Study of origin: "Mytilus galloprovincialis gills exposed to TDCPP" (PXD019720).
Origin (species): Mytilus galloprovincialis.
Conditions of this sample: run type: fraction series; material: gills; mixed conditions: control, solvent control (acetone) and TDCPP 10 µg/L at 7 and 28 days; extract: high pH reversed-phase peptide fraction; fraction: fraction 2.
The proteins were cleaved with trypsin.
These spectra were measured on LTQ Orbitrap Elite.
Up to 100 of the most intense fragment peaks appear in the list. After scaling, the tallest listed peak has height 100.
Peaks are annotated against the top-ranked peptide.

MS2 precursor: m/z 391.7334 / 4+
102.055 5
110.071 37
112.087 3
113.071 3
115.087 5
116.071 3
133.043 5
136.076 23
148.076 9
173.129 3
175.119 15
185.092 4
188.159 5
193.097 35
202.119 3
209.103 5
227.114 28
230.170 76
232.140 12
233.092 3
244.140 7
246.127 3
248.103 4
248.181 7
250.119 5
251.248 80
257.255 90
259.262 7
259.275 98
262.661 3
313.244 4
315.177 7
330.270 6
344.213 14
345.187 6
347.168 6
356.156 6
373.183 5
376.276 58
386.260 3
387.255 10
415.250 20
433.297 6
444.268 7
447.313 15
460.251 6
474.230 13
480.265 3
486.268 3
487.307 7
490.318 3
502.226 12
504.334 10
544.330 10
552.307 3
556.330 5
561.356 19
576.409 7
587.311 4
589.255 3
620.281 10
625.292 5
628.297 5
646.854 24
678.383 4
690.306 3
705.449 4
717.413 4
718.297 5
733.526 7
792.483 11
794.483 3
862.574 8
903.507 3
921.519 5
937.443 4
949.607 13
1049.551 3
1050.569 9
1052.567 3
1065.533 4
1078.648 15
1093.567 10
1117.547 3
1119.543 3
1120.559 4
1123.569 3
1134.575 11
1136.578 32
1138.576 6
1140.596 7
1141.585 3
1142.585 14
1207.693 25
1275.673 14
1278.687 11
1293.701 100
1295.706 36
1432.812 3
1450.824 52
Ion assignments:
230.170  tag ion
376.276  y1+
1450.824  y8+
1207.693  y6+
1078.648  y5+
949.607  y4+
862.574  y3+
733.526  y2+
102.055  E immonium
1432.812  y8-H2O+
486.268  b4+
112.087  R-NH3 immonium
173.129  a2+
Proposed sequence: ISREESEK[TMT6plex]K[TMT6plex], probability 90%
Mods: a TMT 6/10/11-plex tag on K8 and a TMT 6/10/11-plex tag on K9 | Calculated monoisotopic mass: 1562.9034 Da | Error: +0.7 ppm | Cleavages seen: 7 of 8 | Source protein: Growth factor receptor-binding protein 2 (MGAL_10B069296, A0A8B6FJI3) | Protein positions: 65-73 | Organism: Mytilus galloprovincialis | Measured neutral mass: 1562.904 Da